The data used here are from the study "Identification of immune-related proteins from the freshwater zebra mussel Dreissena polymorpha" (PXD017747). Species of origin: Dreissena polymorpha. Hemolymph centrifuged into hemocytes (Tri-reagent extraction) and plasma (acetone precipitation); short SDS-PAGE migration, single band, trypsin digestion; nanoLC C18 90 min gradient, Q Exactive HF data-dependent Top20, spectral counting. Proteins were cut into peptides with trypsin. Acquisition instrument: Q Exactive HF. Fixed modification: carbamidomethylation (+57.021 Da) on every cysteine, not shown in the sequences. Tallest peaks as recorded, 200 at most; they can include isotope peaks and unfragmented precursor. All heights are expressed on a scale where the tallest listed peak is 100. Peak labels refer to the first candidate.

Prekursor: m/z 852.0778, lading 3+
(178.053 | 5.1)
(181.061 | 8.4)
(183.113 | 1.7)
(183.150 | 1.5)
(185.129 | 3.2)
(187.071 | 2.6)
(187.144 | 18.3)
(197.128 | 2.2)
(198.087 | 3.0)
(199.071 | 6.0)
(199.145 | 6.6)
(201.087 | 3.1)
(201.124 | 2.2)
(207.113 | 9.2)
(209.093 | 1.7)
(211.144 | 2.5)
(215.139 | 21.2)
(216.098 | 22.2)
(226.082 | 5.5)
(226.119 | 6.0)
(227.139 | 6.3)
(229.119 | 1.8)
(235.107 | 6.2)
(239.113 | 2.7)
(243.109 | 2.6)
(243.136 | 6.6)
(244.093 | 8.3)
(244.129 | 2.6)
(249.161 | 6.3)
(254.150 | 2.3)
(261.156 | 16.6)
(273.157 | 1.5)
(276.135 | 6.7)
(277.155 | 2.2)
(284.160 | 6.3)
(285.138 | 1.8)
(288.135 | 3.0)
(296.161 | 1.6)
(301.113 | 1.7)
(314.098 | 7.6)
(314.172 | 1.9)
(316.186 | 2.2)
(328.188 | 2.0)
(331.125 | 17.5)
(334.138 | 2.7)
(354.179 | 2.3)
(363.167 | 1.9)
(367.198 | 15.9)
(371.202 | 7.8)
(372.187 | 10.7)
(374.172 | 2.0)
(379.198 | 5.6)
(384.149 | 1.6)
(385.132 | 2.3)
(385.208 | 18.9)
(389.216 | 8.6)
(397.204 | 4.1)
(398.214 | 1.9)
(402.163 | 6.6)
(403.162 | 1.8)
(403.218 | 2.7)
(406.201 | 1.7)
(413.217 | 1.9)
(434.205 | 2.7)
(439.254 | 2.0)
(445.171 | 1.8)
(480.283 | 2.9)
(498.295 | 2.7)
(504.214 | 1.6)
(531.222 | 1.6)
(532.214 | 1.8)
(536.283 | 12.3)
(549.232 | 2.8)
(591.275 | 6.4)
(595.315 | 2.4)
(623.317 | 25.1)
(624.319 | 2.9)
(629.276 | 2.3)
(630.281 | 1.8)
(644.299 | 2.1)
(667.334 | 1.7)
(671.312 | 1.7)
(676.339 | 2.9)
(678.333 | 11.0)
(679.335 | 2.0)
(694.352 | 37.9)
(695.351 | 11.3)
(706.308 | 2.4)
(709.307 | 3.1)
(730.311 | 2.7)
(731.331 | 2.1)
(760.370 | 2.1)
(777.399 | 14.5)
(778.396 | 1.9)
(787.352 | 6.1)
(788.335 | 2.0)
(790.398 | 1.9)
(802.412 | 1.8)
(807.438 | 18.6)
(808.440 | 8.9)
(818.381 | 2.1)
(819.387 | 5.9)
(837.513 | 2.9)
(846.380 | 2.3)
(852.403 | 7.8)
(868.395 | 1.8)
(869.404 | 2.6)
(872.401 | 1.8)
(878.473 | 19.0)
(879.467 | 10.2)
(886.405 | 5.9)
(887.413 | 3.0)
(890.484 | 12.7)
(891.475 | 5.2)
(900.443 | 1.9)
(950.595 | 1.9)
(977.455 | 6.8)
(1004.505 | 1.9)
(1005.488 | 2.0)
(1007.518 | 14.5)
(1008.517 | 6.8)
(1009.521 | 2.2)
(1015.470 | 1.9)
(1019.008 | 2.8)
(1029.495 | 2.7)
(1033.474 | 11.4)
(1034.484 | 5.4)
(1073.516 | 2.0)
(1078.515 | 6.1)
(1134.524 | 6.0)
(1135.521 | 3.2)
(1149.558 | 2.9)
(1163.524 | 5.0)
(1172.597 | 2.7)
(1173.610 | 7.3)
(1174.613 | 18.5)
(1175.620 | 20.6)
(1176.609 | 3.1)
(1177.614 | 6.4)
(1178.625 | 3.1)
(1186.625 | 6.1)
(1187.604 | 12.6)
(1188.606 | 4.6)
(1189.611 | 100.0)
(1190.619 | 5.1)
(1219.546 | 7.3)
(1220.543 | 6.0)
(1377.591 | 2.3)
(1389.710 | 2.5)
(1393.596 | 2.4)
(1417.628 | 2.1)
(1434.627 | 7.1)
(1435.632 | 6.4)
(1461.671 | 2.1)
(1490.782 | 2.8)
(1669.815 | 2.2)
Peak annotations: {"261.156": "y2 +NK", "389.216": "y3 +Q", "536.283": "y4 +F", "623.317": "y5 +S", "694.352": "y6 +A", "807.438": "y7 +I", "878.473": "y8 +A", "1007.518": "y9 +E", "1177.614": "y11 +GL", "216.098": "b2 +SQ", "331.125": "b3 +D", "402.163": "b4 +A", "549.232": "b5 +F", "886.405": "b8 +VTH", "1033.474": "b9 +F", "1134.524": "b10 +T", "1434.627": "b13 +NEG", "244.129": "y2-NH3", "371.202": "y3-H2O", "372.187": "y3-NH3", "676.339": "y6-H2O", "198.087": "b2-H2O", "199.071": "b2-NH3", "314.098": "b3-NH3", "384.149": "b4-H2O", "385.132": "b4-NH3", "531.222": "b5-H2O", "731.331": "b7-H2O", "868.395": "b8-H2O", "1015.470": "b9-H2O", "709.307": "b13-NH3++", "296.161": "int LEA-H2O", "301.113": "int NEG", "314.172": "int LEA", "334.138": "int DAF", "363.167": "int FTN", "385.208": "int EAIA", "434.205": "int ASFQ", "403.162": "b4 13C", "624.319": "y5 13C", "695.351": "y6 13C", "808.440": "y7 13C", "887.413": "b8 13C", "1008.517": "y9 13C", "1009.521": "y9 13C2", "1034.484": "b9 13C", "1135.521": "b10 13C", "1178.625": "y11 13C", "1435.632": "b13 13C"}
Call: SQDAFVTHFTNEGLEAIASFQNK (99%)
PTMs: none
Formula: C113H168N30O38
Monoisotopic mass: 2553.2136 Da
Mass error: -0.8 ppm
Bond coverage: 17 of 22
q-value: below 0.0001
Protein: W2 domain-containing protein (DPMN_001993, A0A9D4MLZ7)